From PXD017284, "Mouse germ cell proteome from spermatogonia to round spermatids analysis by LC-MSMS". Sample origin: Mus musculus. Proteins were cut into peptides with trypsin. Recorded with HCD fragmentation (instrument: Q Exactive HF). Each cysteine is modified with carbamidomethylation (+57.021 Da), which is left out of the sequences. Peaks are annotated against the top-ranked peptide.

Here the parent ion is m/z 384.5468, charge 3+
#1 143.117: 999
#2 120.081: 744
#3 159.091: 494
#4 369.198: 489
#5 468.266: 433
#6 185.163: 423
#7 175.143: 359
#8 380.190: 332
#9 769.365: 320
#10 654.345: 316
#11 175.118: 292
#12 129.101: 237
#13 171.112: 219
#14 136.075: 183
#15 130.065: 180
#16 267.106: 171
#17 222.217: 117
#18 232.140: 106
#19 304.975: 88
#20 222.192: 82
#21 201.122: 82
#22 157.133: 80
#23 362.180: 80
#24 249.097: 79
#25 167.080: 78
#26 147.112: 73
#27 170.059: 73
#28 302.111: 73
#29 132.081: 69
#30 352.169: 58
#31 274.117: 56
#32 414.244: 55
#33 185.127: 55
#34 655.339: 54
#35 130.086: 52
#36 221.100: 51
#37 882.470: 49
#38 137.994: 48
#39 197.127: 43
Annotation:
| m/z | ion |
|---|---|
| 175.118 | y_1 |
| 232.140 | y_2 |
| 369.198 | y_3 |
| 468.266 | y_4 |
| 654.345 | y_5 |
| 769.365 | y_6 |
| 171.112 | b_2 |
| 352.169 | y_3-NH3 |
| 143.117 | a_2 |
| 274.117 | internal DW-CO |
| 302.111 | internal DW |
| 159.091 | W immonium |
Proposed peptide: GLVLDWVHGR (high)
Mods: none; Protein match: WD repeat-containing protein 81 (Wdr81, Q5ND34); Taxon: Mus musculus; Observed mass: 1150.619 Da; Order not shown by the fragments: G1-L2, V3-L4